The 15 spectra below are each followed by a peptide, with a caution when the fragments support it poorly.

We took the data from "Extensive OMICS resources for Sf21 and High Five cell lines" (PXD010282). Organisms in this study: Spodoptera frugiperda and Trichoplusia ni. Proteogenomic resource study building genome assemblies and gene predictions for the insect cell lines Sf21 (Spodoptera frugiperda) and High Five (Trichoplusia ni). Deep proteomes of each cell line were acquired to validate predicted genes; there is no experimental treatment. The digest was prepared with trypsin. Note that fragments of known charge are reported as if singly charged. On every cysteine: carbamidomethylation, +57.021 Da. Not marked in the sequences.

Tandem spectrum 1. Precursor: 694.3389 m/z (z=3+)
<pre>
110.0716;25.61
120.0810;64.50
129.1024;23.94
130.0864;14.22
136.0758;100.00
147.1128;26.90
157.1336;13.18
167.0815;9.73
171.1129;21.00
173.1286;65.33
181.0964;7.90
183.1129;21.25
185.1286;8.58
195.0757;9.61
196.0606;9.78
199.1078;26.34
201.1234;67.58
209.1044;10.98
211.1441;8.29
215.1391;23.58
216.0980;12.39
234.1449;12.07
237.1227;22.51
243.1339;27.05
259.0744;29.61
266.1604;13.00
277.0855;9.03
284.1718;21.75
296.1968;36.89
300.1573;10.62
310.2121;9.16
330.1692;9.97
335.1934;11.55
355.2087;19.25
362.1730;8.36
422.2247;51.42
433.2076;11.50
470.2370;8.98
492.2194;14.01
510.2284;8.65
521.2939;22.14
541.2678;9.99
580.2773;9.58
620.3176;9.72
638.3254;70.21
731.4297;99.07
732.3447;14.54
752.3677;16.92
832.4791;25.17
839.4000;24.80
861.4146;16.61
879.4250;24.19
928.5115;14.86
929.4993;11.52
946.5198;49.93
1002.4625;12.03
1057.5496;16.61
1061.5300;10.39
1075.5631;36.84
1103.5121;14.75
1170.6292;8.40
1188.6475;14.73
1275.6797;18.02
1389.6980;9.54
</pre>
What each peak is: 110.07 imm H | 120.08 imm F | 129.10 y(1)-H2O | 130.09 y(1)-NH3 | 136.08 imm Y | 147.11 y(1) | 171.11 a(2) | 181.10 b(2)-H2O | 199.11 b(2) | 266.16 y(2)-H2O | 284.17 y(2) | 300.16 b(3) | 355.21 y(3) | 362.17 internal PTY | 433.21 internal PTYA | 470.24 y(4) | 492.22 internal PADAH | 541.27 y(5) | 580.28 internal PTYAF | 620.32 y(6)-H2O | 638.33 y(6) | 752.37 y(7) | 839.40 y(8) | 861.41 b(8)-H2O | 879.43 b(8) | 1002.46 y(9) | 1061.53 b(10)-H2O | 1103.51 y(10)
Peptide call: TPTPTYAFVTYSNPADAHK (0.99)

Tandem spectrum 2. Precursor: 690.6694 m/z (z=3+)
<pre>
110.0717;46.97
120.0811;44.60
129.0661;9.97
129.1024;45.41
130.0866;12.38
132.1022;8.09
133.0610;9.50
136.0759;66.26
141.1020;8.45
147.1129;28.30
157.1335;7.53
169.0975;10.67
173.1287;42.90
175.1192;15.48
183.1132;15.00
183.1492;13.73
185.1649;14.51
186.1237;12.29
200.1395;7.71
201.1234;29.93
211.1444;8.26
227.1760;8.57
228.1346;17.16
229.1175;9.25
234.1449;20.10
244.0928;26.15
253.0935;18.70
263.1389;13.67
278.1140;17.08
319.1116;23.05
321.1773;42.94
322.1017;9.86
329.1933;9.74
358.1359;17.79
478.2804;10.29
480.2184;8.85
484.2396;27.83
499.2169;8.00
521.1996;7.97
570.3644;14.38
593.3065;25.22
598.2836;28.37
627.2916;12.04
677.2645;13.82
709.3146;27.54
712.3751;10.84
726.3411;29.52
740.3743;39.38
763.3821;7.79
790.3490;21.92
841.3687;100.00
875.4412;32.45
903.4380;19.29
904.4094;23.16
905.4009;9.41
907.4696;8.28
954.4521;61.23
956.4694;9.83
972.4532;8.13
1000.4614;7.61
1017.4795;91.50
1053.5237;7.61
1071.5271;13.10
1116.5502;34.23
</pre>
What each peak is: 110.07 imm H | 120.08 imm F | 129.10 y(1)-H2O | 130.09 y(1)-NH3 | 136.08 imm Y | 147.11 y(1) | 200.14 a(2) | 201.12 internal LD-CO | 228.13 b(2) | 229.12 internal LD | 234.14 y(2) | 244.09 internal DQ | 253.09 internal HD | 278.11 internal YN | 321.18 y(3) | 358.14 internal DQN | 478.28 b(4) | 480.22 internal NIHD | 484.24 y(4) | 521.20 internal DQNY | 593.31 b(5) | 598.28 y(5) | 709.31 y(6)-NH3 | 712.38 a(6) | 726.34 y(6) | 740.37 b(6) | 841.37 y(7) | 875.44 a(7) | 903.44 b(7) | 954.45 y(8) | 1000.46 b(8)-NH3 | 1017.48 b(8) | 1053.52 y(9) | 1116.55 b(9)
Peptide call: INIHDFYNVLDQNYSSK (0.99)

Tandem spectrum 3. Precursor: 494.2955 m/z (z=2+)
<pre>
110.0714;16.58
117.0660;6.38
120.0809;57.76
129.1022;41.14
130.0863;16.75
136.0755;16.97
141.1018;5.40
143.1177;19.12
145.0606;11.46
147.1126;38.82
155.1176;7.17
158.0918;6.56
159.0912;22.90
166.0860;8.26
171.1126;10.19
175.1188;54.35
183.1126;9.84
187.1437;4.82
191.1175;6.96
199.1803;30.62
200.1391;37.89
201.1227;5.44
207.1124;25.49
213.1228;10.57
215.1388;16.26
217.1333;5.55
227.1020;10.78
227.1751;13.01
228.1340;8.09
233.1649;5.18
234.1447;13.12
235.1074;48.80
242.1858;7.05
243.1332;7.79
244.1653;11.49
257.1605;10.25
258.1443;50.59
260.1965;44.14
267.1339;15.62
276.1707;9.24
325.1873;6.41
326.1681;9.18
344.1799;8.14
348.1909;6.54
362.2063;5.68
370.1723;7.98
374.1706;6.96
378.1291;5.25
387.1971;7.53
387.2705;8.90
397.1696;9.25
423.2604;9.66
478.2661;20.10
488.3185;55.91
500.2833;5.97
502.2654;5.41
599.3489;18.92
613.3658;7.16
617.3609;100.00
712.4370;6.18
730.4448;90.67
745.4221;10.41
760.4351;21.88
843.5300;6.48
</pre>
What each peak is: 117.07 a(2) | 145.06 b(2) | 158.09 y(1)-NH3 | 175.12 y(1) | 257.16 y(2)-NH3 | 258.14 b(3) | 326.17 internal LET-H2O | 344.18 internal LET | 387.27 y(3) | 488.32 y(4) | 599.35 y(5)-H2O | 617.36 y(5) | 712.44 y(6)-H2O | 730.44 y(6) | 843.53 y(7)
Peptide call: SGLLETLVR (0.99)

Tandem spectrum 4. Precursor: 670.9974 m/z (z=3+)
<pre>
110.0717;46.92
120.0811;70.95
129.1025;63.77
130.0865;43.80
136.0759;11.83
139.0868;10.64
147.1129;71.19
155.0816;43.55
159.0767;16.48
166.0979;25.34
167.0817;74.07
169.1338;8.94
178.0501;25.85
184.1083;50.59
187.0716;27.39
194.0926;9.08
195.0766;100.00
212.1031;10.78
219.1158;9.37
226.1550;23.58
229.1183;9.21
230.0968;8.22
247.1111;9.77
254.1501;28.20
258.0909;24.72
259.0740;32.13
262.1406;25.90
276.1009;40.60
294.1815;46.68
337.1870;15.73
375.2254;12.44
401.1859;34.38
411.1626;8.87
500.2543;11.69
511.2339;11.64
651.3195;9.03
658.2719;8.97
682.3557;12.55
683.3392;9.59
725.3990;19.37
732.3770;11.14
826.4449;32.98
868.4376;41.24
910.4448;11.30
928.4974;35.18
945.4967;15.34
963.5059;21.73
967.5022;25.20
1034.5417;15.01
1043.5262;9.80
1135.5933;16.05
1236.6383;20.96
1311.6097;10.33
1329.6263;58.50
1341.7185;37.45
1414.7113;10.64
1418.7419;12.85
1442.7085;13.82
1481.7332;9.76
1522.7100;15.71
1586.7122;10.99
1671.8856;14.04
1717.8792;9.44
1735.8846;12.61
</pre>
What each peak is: 110.07 imm H | 120.08 imm F | 129.10 y(1)-H2O | 130.09 y(1)-NH3 | 147.11 y(1) | 212.10 b(2)-CH4SO | 254.15 internal PGV | 258.09 b(2)-H2O | 259.07 b(2)-NH3 | 276.10 b(2) | 294.18 y(2) | 401.19 internal M[Oxidation]PGV | 500.25 internal PGVM[Oxidation]V | 511.23 b(5)-H2O | 658.27 b(6)-H2O | 725.40 y(6) | 826.44 y(7) | 945.50 y(8)-H2O | 963.51 y(8) | 1034.54 y(9) | 1135.59 y(10) | 1236.64 y(11) | 1418.74 y(13)-CH4SO | 1586.71 b(15)-H2O | 1671.89 y(16)-CH4SO | 1717.88 y(16)-H2O | 1735.88 y(16)
Peptide call: QM[Oxidation]PGVM[Oxidation]VTTAHTGFNIFK (0.99)

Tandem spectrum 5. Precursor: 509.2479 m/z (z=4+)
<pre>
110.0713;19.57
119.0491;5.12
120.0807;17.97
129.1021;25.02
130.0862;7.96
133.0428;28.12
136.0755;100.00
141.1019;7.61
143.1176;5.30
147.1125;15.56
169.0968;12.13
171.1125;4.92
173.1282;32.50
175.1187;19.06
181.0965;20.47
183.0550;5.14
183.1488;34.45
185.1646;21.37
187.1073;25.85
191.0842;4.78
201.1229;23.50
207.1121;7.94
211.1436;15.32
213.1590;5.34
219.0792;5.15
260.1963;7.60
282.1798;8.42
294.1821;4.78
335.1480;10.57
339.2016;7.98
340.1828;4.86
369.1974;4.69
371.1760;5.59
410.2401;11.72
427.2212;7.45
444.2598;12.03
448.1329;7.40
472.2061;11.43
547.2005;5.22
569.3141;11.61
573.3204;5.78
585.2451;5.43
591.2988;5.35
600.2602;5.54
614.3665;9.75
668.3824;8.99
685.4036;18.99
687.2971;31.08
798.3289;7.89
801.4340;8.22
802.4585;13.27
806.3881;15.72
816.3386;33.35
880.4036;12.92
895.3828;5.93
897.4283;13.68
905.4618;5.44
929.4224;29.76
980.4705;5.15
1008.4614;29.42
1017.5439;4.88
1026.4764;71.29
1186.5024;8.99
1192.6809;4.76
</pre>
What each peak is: 110.07 imm H | 120.08 imm F | 133.04 imm C(cam) | 136.08 imm Y | 141.10 internal PA-CO | 143.12 internal LG-CO | 169.10 internal PA | 171.11 internal LG | 175.12 y(1) | 183.15 internal PL-CO | 211.14 internal PL | 282.18 internal PAL | 335.15 y(2) | 339.20 internal PALG | 340.18 internal PLE | 371.18 internal CPL | 410.24 internal PALGA | 444.26 b(4) | 472.21 y(3) | 585.25 y(9)-NH3(2+) | 600.26 y(4) | 614.37 b(6) | 685.40 b(7) | 687.30 y(5) | 798.33 y(6)-H2O | 816.34 y(6) | 929.42 y(7) | 1008.46 y(8)-H2O | 1026.48 y(8) | 1186.50 y(9)
Peptide call: KFPALGAYCPLESQHCR (0.99)

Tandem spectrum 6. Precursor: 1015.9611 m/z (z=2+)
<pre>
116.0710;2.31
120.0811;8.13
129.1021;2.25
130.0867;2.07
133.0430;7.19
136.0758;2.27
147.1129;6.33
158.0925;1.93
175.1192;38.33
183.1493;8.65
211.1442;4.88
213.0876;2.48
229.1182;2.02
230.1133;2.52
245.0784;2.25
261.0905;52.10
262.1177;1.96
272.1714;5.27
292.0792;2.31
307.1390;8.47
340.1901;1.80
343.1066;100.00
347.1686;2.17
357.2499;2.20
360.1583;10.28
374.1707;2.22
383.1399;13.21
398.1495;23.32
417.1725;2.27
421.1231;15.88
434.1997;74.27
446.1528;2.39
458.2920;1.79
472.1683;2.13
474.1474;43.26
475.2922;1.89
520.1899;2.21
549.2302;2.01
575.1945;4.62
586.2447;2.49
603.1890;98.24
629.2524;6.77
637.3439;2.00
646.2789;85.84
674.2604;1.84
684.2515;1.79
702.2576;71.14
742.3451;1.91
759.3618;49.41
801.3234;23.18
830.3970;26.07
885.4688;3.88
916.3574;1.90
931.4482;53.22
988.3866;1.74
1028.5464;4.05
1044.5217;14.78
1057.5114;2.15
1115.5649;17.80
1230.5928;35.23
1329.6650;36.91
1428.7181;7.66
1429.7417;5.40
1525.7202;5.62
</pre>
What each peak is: 133.04 imm C(cam) | 158.09 y(1)-NH3 | 175.12 y(1) | 183.15 internal LP-CO | 211.14 internal LP | 213.09 internal PD | 229.12 internal EV | 261.09 internal ME | 292.08 internal CM | 343.11 b(3) | 347.17 y(3) | 360.16 internal MEV | 417.17 y(4)-NH3 | 421.12 internal CME | 434.20 y(4) | 446.15 a(4) | 472.17 internal PDSGD | 474.15 b(4) | 520.19 internal CMEV | 549.23 y(5) | 575.19 a(5) | 603.19 b(5) | 629.25 y(6)-NH3 | 646.28 y(6) | 674.26 a(6) | 684.25 b(6)-H2O | 702.26 b(6) | 742.35 y(7)-NH3 | 759.36 y(7) | 801.32 b(7) | 830.40 y(8) | 916.36 b(8) | 931.45 y(9) | 1044.52 y(10) | 1115.56 y(11) | 1230.59 y(12) | 1329.67 y(13) | 1428.72 y(14)
Peptide call: [Gln->pyro-Glu]-QACMEVVDAITALPDSGDR (0.99)

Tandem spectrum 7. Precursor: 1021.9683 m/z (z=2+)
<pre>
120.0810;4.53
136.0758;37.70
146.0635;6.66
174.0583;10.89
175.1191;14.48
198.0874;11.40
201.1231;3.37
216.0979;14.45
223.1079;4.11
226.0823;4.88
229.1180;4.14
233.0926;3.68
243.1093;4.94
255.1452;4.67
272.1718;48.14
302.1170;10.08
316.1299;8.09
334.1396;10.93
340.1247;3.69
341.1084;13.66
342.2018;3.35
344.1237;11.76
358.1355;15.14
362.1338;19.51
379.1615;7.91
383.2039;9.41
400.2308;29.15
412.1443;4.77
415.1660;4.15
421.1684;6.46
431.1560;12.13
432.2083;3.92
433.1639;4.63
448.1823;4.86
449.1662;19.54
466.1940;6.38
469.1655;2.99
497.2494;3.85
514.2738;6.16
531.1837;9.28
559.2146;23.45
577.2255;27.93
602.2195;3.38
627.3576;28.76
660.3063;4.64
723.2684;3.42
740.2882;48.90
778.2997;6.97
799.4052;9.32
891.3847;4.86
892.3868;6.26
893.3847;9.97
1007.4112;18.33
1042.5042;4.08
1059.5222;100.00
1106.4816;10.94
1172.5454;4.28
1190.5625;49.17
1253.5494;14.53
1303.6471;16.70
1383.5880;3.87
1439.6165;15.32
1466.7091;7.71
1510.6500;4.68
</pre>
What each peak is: 136.08 imm Y | 175.12 y(1) | 198.09 internal SQ-H2O | 201.12 internal DL-CO | 216.10 internal SQ | 229.12 internal DL | 334.14 a(3) | 344.12 b(3)-H2O | 362.13 b(3) | 379.16 internal YSQ | 383.20 y(4)-NH3 | 400.23 y(4) | 421.17 a(4) | 431.16 b(4)-H2O | 449.17 b(4) | 466.19 internal SYSQ | 497.25 y(5)-NH3 | 514.27 y(5) | 559.21 b(5)-H2O | 577.23 b(5) | 627.36 y(6) | 723.27 b(6)-NH3 | 740.29 b(6) | 799.41 y(8) | 1042.50 y(10)-NH3 | 1059.52 y(10) | 1172.55 y(11)-H2O | 1190.56 y(11) | 1303.65 y(12) | 1466.71 y(13)
Peptide call: [Gln->pyro-Glu]-QSYSQYIMPYGDLNPGAR (0.99)

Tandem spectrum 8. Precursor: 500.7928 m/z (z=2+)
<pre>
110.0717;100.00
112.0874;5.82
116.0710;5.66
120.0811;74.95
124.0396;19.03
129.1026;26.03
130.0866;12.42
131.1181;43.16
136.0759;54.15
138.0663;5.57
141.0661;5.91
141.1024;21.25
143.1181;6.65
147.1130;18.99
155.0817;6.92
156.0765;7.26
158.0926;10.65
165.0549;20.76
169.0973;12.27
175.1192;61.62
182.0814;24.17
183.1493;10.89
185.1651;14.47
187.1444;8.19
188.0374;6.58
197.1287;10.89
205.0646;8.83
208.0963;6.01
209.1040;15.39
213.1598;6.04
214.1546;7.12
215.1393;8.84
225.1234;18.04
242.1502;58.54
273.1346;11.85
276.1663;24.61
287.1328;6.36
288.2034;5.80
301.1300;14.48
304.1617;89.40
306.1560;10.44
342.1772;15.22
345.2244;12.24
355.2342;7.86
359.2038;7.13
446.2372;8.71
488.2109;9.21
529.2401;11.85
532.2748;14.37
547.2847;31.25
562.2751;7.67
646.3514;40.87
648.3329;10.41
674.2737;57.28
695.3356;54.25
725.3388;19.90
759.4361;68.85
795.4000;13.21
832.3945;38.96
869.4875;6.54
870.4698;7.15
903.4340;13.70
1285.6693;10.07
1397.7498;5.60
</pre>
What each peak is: 112.09 imm R-NH3 | 158.09 y(1)-NH3 | 175.12 y(1) | 214.15 a(2) | 225.12 b(2)-NH3 | 242.15 b(2) | 342.18 y(3)-NH3 | 355.23 b(3) | 359.20 y(3) | 446.24 y(4) | 547.28 y(5) | 646.35 y(6) | 759.44 y(7) | 869.49 y(8)-H2O | 870.47 y(8)-NH3
Peptide call: LQIVTSPSR (0.99)

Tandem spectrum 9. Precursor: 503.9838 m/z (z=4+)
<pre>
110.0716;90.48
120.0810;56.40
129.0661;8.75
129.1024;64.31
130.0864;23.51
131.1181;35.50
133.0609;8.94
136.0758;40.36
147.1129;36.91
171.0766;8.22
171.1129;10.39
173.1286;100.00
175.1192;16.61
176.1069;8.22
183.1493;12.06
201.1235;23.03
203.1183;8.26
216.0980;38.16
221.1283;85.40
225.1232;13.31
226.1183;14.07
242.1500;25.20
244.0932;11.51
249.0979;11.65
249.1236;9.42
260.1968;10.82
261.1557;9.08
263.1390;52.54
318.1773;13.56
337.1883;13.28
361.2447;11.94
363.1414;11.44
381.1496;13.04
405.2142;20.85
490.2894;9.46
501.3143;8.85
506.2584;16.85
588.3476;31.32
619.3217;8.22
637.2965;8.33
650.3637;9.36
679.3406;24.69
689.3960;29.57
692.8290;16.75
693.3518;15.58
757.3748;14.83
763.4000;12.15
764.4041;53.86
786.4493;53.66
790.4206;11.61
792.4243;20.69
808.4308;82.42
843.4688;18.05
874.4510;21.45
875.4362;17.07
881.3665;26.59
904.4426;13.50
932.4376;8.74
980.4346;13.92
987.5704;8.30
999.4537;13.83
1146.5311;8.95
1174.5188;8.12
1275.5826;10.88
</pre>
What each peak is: 110.07 imm H | 120.08 imm F | 129.10 y(1)-H2O | 130.09 y(1)-NH3 | 147.11 y(1) | 221.13 a(2) | 249.12 b(2) | 261.16 y(2) | 318.18 y(3) | 381.15 internal DQH | 506.26 y(5) | 619.32 internal PLGHVD | 637.30 y(6) | 692.83 y(13)(2+) | 881.37 y(8) | 980.43 y(9) | 1174.52 y(11)
Peptide call: TFDQHPLGHVDEMTSGNK (0.99)

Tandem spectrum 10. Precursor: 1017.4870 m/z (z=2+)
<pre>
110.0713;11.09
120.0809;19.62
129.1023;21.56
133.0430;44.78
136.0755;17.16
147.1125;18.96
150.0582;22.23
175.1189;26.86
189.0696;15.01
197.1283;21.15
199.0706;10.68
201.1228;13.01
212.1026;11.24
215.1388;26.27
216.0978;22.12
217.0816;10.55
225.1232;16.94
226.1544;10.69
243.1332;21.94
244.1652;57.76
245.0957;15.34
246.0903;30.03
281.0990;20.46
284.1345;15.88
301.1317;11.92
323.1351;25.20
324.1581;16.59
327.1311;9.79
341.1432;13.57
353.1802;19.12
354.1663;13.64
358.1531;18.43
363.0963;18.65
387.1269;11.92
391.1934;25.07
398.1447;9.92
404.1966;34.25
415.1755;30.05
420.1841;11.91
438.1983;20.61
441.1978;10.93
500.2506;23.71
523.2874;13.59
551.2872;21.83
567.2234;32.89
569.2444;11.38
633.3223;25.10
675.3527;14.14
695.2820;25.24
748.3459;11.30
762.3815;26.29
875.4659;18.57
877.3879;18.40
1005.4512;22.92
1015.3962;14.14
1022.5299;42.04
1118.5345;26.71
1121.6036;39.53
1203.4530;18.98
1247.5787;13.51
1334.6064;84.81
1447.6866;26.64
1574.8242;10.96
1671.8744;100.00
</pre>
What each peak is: 120.08 imm F | 129.10 y(1)-H2O | 133.04 imm C(cam) | 147.11 y(1) | 226.15 y(2)-H2O | 244.17 y(2) | 323.14 internal PEN-H2O | 324.16 internal PPE | 341.14 internal PEN | 363.10 b(3) | 404.20 y(3) | 438.20 internal PPEN | 500.25 y(4)-NH3 | 675.35 y(6) | 762.38 y(7) | 875.47 y(8) | 1022.53 y(9) | 1121.60 y(10) | 1574.82 y(14) | 1671.87 y(15)
Peptide call: SDCPPENIVFLSGTLCPK (0.99)

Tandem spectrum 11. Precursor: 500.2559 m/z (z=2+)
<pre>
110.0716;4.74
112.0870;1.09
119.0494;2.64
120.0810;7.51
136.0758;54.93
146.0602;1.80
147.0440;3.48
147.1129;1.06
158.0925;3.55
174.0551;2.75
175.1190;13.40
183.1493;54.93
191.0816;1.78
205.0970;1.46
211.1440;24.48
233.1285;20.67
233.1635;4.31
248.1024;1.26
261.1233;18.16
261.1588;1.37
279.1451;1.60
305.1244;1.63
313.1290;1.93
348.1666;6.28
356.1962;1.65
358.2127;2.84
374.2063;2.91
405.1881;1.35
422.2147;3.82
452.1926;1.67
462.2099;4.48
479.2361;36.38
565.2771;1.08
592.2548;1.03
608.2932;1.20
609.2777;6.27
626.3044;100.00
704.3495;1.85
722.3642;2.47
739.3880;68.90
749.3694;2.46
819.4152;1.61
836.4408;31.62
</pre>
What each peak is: 110.07 imm H | 112.09 imm R-NH3 | 158.09 y(1)-NH3 | 175.12 y(1) | 233.13 a(2) | 261.12 b(2) | 356.20 b(3)-H2O | 374.21 b(3) | 608.29 y(6)-H2O | 609.28 y(6)-NH3 | 626.30 y(6) | 722.36 y(7)-NH3 | 739.39 y(7)
Peptide call: LM[Oxidation]LAGDAHR (0.80)

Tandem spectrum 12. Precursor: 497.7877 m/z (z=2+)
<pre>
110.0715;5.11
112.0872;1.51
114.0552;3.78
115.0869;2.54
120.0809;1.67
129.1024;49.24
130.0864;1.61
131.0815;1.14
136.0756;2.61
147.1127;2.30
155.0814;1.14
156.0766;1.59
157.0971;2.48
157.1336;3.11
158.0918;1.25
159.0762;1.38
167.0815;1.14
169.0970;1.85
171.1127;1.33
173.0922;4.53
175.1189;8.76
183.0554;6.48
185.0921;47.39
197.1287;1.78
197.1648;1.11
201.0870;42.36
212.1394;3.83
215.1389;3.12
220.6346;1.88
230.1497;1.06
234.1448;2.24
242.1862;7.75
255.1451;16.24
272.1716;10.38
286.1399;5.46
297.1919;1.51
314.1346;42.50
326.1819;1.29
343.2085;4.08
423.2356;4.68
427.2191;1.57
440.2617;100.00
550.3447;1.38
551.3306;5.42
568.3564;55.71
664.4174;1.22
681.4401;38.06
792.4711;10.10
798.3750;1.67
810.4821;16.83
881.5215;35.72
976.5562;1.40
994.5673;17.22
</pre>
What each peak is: 112.09 imm R-NH3 | 114.06 b(1) | 157.10 a(2) | 158.09 y(1)-NH3 | 167.08 b(2)-H2O | 169.10 internal PA | 173.09 internal AE-CO | 175.12 y(1) | 185.09 b(2) | 201.09 internal AE | 220.63 y(4)(2+) | 242.19 internal IK | 255.15 y(2)-NH3 | 272.17 y(2) | 286.14 a(3) | 297.19 internal KPA | 314.13 b(3) | 326.18 y(3)-NH3 | 343.21 y(3) | 423.24 y(4)-NH3 | 427.22 b(4) | 440.26 y(4) | 551.33 y(5)-NH3 | 568.36 y(5) | 664.42 y(6)-NH3 | 681.44 y(6) | 792.47 y(7)-H2O | 810.48 y(7) | 881.52 y(8) | 994.57 prec
Peptide call: [Acetyl]-AAEIKPAPR (0.99)

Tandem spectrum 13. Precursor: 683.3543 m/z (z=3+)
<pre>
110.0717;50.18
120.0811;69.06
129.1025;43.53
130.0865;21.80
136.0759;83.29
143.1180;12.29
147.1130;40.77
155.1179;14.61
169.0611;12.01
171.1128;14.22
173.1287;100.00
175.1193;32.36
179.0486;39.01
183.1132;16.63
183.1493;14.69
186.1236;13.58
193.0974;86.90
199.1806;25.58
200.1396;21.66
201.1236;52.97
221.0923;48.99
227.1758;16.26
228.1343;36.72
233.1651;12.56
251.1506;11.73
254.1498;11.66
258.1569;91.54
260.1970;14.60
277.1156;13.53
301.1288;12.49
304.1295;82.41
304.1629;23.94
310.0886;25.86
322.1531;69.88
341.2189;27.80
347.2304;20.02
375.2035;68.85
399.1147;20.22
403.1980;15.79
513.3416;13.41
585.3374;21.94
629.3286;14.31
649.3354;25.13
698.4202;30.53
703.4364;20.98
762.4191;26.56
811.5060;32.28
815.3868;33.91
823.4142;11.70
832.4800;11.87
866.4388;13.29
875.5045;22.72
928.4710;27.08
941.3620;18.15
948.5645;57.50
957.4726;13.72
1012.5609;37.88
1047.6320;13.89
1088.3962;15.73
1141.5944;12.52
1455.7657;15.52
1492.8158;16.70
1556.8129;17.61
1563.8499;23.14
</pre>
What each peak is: 110.07 imm H | 136.08 imm Y | 175.12 y(1) | 193.10 a(2) | 221.09 b(2) | 258.16 y(2)-CH4SO | 304.13 b(3)-H2O | 322.15 y(2) | 403.20 b(4)-H2O | 585.34 y(5)-CH4SO | 649.34 y(5) | 698.42 y(6)-CH4SO | 762.42 y(6) | 811.51 y(7)-CH4SO | 875.50 y(7) | 928.47 b(18)-H2O(2+) | 948.56 y(8)-CH4SO | 1012.56 y(8) | 1047.63 y(9)-CH4SO | 1455.77 y(13) | 1492.82 y(14)-CH4SO | 1556.81 y(14) | 1563.85 y(15)-CH4SO
Peptide call: GYTVATGGTEVHLILVDM[Oxidation]R (0.99)

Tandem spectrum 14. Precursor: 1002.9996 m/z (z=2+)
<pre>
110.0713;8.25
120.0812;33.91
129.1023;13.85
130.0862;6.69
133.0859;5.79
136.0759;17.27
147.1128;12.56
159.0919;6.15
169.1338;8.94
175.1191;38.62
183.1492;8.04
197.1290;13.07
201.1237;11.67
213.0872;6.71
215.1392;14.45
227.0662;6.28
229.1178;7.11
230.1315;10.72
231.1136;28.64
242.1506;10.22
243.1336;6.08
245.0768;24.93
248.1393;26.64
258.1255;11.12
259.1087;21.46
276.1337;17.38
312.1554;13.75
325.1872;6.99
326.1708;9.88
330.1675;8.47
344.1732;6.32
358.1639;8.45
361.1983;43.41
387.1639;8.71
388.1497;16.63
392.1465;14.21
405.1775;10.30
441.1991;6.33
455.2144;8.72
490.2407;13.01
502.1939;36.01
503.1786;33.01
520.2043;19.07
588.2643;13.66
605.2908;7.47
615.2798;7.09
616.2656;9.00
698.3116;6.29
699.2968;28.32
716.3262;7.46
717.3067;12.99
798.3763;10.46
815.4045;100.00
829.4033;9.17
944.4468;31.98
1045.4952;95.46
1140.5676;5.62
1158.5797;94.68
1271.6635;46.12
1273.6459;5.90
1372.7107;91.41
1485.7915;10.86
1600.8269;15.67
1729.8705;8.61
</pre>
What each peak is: 120.08 imm F | 159.09 imm W | 169.13 internal PV-CO | 175.12 y(1) | 197.13 internal PV | 201.12 internal DI-CO | 215.14 internal IT | 227.07 internal ED-H2O | 229.12 internal DI | 245.08 internal ED | 248.14 a(2) | 258.13 b(2)-H2O | 259.11 b(2)-NH3 | 276.13 b(2) | 312.16 internal DIT-H2O | 326.17 internal EPV | 330.17 internal DIT | 344.17 y(2)-NH3 | 358.16 internal EDI | 361.20 y(2) | 387.16 b(3)-H2O | 388.15 b(3)-NH3 | 392.15 internal FED | 405.18 b(3) | 455.21 internal EPVE | 490.24 y(3) | 502.19 b(4)-H2O | 503.18 b(4)-NH3 | 520.20 b(4) | 615.28 b(5)-H2O | 616.27 b(5)-NH3 | 716.33 b(6)-H2O | 717.31 b(6)-NH3 | 798.38 y(6)-NH3 | 815.40 y(6) | 829.40 b(7)-H2O | 944.45 y(7) | 1045.50 y(8) | 1140.57 y(9)-H2O | 1158.58 y(9) | 1271.66 y(10) | 1372.71 y(11) | 1485.79 y(12) | 1600.83 y(13) | 1729.87 y(14)
Peptide call: QFEDITLLTEPVEEWR (0.99)

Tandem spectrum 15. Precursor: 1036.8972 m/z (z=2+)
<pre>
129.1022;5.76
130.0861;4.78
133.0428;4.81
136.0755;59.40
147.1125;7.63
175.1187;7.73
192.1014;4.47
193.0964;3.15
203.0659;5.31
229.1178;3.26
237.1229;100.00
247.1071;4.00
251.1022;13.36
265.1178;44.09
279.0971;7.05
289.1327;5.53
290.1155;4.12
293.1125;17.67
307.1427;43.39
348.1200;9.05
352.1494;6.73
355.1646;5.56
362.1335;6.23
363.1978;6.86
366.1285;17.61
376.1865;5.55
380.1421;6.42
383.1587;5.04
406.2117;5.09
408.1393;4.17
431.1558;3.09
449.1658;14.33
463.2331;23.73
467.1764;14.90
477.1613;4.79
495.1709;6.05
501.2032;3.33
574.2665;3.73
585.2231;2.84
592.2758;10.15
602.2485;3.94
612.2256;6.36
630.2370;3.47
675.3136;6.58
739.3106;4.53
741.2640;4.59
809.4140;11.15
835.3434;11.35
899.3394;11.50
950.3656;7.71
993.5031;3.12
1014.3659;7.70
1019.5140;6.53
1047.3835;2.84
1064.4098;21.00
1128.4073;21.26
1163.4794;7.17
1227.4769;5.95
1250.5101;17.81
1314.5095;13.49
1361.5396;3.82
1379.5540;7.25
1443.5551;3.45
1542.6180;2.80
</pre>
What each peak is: 129.10 y(1)-H2O | 130.09 y(1)-NH3 | 133.04 imm C(cam) | 136.08 imm Y | 147.11 y(1) | 203.07 internal SD | 237.12 a(2) | 247.11 b(2)-H2O | 251.10 internal YS | 265.12 b(2) | 279.10 internal DY | 289.13 y(2)-H2O | 290.12 y(2)-NH3 | 293.11 internal YE | 307.14 y(2) | 348.12 internal YSD-H2O | 352.15 b(3) | 362.13 internal YES-H2O | 366.13 internal YSD | 380.14 internal YES | 406.21 y(3) | 408.14 internal DYE | 449.17 b(4)-H2O | 463.23 y(4) | 467.18 b(4) | 495.17 internal SDYE | 574.27 y(5)-H2O | 592.28 y(5) | 602.25 a(5) | 612.23 b(5)-H2O | 630.24 b(5) | 675.31 y(6)-CH4SO | 739.31 y(6) | 741.26 b(6)-H2O | 835.34 y(7)-CH4SO | 899.34 y(7) | 950.37 y(8)-CH4SO | 1014.37 y(8) | 1064.41 y(9)-CH4SO | 1128.41 y(9) | 1163.48 y(10)-CH4SO | 1227.48 y(10) | 1250.51 y(11)-CH4SO | 1314.51 y(11) | 1379.55 y(12)-CH4SO | 1443.56 y(12) | 1542.62 y(13)-CH4SO
Peptide call: TYSDYESVNDCM[Oxidation]EGVCK (0.99)